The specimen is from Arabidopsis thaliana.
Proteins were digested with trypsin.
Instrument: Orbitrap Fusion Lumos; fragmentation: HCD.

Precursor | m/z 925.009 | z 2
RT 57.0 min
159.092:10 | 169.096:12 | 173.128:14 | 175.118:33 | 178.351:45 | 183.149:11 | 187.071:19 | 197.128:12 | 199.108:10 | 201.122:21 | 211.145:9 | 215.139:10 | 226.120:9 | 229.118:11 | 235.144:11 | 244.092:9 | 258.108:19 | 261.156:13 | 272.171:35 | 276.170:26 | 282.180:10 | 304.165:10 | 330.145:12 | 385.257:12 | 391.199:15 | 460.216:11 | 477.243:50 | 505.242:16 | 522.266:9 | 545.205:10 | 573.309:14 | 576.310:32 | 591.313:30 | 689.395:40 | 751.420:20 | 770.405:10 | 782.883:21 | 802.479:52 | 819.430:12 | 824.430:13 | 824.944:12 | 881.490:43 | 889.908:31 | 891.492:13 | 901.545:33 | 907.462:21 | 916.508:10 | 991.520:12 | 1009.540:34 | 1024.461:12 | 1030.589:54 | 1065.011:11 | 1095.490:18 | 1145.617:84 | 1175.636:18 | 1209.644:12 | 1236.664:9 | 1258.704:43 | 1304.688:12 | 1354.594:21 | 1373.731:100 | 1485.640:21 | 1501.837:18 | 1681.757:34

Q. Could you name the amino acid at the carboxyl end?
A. It is arginine (R).

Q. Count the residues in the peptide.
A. Number of residues: 17.

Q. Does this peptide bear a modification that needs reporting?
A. Modifications to report: none.

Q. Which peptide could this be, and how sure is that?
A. LSFKDIDEVILVGGSTR
Confidence: confident

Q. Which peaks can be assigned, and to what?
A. 175.118: y1 +R, 276.170: y2 +T, 477.243: y5 +GGS, 576.310: y6 +V, 689.395: y7 +L, 802.479: y8 +I, 901.545: y9 +V, 1030.589: y10 +E, 1145.617: y11 +D, 573.309: y11++, 1258.704: y12 +I, 1373.731: y13 +D, 1501.837: y14 +K, 751.420: y14++, 824.944: y15++ +F, 201.122: b2 +LS, 591.313: b5 +FKD, 819.430: b7 +ID, 460.216: y5-NH3, 173.128: a2, 916.508: precursor-NH3++, 229.118: internal-DI, 391.199: internal-FKD

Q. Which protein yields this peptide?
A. Heat shock 70 kDa protein 7, chloroplastic (HSP70-7, Q9LTX9), residues 400 to 416; it is shared, with other genes numbering 4.

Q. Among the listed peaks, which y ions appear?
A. y1, y2, y5, y6, y7, y8, y9, y10, y11, y12, y13, y14 and y15.